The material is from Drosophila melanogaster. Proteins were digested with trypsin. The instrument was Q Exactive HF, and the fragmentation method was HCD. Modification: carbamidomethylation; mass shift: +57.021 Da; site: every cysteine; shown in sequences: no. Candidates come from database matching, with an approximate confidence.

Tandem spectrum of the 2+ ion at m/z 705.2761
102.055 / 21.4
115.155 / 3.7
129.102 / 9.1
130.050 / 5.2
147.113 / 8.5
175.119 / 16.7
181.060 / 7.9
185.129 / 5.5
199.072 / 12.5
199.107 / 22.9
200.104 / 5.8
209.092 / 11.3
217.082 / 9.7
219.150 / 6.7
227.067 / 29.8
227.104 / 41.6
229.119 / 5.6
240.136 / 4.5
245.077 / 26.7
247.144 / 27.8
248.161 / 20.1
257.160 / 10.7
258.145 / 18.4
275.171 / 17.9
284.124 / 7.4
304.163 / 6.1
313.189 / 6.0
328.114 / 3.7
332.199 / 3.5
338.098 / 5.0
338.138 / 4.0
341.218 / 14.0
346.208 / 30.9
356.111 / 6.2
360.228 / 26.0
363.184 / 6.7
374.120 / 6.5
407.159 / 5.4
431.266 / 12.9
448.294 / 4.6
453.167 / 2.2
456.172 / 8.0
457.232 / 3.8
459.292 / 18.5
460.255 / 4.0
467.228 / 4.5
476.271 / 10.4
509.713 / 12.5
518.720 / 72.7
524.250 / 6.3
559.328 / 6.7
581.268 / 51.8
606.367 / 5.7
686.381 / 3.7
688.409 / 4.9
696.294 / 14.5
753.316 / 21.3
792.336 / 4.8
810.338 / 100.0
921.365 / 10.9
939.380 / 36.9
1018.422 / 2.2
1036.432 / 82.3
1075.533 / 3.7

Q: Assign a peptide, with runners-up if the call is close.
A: EDEPEGGDGGYER, probability 99%

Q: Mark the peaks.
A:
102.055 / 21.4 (a1)
115.155 / 3.7 (?)
129.102 / 9.1 (?)
130.050 / 5.2 (?)
147.113 / 8.5 (?)
175.119 / 16.7 (y1)
181.060 / 7.9 (?)
185.129 / 5.5 (?)
199.072 / 12.5 (?)
199.107 / 22.9 (internal EP-28)
200.104 / 5.8 (?)
209.092 / 11.3 (internal EP-18)
217.082 / 9.7 (a2)
219.150 / 6.7 (?)
227.067 / 29.8 (b2-18)
227.104 / 41.6 (internal EP)
229.119 / 5.6 (?)
240.136 / 4.5 (?)
245.077 / 26.7 (b2)
247.144 / 27.8 (?)
248.161 / 20.1 (?)
257.160 / 10.7 (?)
258.145 / 18.4 (?)
275.171 / 17.9 (?)
284.124 / 7.4 (internal PEG)
304.163 / 6.1 (y2)
313.189 / 6.0 (?)
328.114 / 3.7 (?)
332.199 / 3.5 (?)
338.098 / 5.0 (?)
338.138 / 4.0 (?)
341.218 / 14.0 (?)
346.208 / 30.9 (?)
356.111 / 6.2 (b3-18)
360.228 / 26.0 (?)
363.184 / 6.7 (?)
374.120 / 6.5 (b3)
407.159 / 5.4 (internal GGYE)
431.266 / 12.9 (?)
448.294 / 4.6 (?)
453.167 / 2.2 (b4-18)
456.172 / 8.0 (internal PEGGD)
457.232 / 3.8 (?)
459.292 / 18.5 (?)
460.255 / 4.0 (?)
467.228 / 4.5 (y3)
476.271 / 10.4 (?)
509.713 / 12.5 (y10-18^2)
518.720 / 72.7 (y10^2)
524.250 / 6.3 (y4)
559.328 / 6.7 (?)
581.268 / 51.8 (y5)
606.367 / 5.7 (?)
686.381 / 3.7 (?)
688.409 / 4.9 (?)
696.294 / 14.5 (y6)
753.316 / 21.3 (y7)
792.336 / 4.8 (?)
810.338 / 100.0 (y8)
921.365 / 10.9 (y9-18)
939.380 / 36.9 (y9)
1018.422 / 2.2 (y10-18)
1036.432 / 82.3 (y10)
1075.533 / 3.7 (?)